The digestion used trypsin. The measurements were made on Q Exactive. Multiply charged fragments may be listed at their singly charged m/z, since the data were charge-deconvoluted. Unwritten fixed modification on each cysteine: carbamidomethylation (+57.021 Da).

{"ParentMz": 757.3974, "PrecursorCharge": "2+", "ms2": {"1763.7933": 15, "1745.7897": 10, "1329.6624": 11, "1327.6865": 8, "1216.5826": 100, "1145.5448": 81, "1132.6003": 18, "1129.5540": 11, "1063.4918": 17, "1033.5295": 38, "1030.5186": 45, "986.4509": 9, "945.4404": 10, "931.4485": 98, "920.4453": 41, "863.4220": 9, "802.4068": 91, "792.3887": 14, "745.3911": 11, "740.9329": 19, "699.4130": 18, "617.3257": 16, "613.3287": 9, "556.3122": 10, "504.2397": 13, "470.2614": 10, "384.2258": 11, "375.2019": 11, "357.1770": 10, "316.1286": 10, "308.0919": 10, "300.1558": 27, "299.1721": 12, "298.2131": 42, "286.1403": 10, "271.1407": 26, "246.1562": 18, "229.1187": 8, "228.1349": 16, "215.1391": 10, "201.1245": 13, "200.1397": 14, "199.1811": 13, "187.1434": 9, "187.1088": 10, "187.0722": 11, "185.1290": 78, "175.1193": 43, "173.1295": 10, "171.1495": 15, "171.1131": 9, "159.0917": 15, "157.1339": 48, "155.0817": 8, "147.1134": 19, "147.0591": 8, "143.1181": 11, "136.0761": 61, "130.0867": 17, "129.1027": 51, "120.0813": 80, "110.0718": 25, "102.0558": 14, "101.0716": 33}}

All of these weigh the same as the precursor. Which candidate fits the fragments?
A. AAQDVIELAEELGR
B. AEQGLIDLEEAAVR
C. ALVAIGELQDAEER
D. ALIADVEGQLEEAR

Result: D, ALIADVEGQLEEAR. For the b and y ions, the match counts are 2 for A, 1 for B, 4 for C and 14 for D.

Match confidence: 99%
Assigned peaks:
1216.5826 y11
931.4485 y8
802.4068 y7
1145.5448 y10
185.1290 b2
157.1339 a2
1030.5186 y9
175.1193 y1
298.2131 b3
101.0716 immonium Q
300.1558 int. IAD
246.1562 y2
617.3257 y5
102.0558 immonium E
201.1245 int. VE-CO
504.2397 y4
299.1721 int. GQL
745.3911 y6
187.0722 int. AD
375.2019 y3
1329.6624 y12
286.1403 int. ADV
229.1187 int. VE